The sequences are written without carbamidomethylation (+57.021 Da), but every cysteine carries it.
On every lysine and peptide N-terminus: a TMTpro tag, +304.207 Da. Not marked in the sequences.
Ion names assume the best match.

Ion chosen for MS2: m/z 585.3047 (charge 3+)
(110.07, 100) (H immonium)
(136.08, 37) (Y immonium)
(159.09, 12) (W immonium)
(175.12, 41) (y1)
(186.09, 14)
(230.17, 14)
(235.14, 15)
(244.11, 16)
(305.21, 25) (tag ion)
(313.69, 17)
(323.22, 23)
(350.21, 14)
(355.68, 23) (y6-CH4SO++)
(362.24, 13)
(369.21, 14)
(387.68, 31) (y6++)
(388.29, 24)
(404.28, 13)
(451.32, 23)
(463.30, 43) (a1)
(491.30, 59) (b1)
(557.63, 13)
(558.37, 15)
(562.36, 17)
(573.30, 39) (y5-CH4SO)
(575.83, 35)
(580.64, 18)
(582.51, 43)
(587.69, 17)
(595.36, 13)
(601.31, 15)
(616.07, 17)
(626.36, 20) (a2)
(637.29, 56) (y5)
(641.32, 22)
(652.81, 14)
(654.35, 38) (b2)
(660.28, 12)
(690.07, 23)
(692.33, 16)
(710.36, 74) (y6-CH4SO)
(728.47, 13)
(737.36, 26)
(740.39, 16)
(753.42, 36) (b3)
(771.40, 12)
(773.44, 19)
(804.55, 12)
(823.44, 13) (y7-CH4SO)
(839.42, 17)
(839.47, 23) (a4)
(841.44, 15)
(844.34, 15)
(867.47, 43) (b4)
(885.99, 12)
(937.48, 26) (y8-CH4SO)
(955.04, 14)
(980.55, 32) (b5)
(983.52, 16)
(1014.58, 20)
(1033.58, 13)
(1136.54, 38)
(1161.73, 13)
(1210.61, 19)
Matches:
  WYVNLHSLM[+15.9949]DR 99%
Mods: oxidation on M9
Monoisotopic mass: 1752.8942 Da
Precursor error: -1.1 ppm
Explained intensity: 50%
Bond coverage: 7 of 10
Source protein: Endonuclease domain-containing 1 protein (ENDOD1, O94919)
Protein positions: 174-184
Taxon: Homo sapiens
Measured neutral mass: 1752.892 Da
Stretches of unproven order: S7-D10

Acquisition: The biological material was derived from Homo sapiens. Sample details: run type: fraction series; material: spinal cord tissue; extract: high-pH reversed-phase peptide fraction; fraction: 23. Enzymatic digestion was performed using trypsin. Data were collected with HCD fragmentation on Orbitrap Astral.